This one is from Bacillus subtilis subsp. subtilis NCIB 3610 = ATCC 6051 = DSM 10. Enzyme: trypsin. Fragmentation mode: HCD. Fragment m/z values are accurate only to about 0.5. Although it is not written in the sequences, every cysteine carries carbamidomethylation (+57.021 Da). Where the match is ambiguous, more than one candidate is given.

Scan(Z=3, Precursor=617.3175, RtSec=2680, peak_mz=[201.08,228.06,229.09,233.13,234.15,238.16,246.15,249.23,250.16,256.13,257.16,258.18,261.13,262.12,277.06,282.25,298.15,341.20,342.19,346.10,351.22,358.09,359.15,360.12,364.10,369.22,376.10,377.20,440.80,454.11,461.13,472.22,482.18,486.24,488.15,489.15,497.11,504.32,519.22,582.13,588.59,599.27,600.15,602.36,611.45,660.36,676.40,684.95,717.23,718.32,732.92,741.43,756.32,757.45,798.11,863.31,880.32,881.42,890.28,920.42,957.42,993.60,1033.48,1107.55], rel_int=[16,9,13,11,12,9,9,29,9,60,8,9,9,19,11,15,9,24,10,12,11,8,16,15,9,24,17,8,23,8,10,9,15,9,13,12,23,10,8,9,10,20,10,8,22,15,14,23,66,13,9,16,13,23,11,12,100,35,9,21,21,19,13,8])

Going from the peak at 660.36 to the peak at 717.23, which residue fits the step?
The gap is 56.87, which matches glycine (G), residue mass 57.02.

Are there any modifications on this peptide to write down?
No reportable modification.

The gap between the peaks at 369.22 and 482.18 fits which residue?
The gap comes to 112.96. The residue that fits is leucine or isoleucine (L/I), residue mass 113.08.

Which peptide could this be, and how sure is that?
SPALLFNNIYGYHNAR, probability 99%

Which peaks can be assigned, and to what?
228.06 a3 or y2-H2O; 229.09 y2-NH3; 246.15 y2; 249.23 y4++; 256.13 b3; 351.22 b4-H2O; 369.22 b4; 440.80 y7++; 482.18 b5; 497.11 y4 or y8++; 660.36 y5; 684.95 y11++; 717.23 y6; 718.32 y6 isotope; 741.43 y12++; 798.11 y13++; 863.31 y7-NH3; 880.32 y7; 881.42 y7 isotope; 993.60 y8; 1107.55 y9

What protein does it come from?
Phenolic acid decarboxylase (bsdC, P94405), residues 46 to 61.